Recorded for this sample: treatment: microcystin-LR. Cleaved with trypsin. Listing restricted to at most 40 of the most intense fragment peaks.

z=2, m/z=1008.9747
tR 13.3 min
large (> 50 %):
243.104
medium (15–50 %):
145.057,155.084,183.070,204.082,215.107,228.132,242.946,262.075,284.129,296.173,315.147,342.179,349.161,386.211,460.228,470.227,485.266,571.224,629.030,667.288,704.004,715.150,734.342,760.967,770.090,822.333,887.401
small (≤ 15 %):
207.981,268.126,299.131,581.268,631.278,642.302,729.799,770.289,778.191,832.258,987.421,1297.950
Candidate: NGAVQAGSAVVLQGGEEM[Oxidation]QR
Probability correct: 0.60
Measured neutral mass: 2015.935 Da
Labelled peaks:
y7+ 822.333
b3+ +NGA 243.104
b4+ +V 342.179
b5+ +Q 470.227
y3-CH4SO+ 386.211
b7-NH3+ 581.268
a3+ 215.107
internal GAV 228.132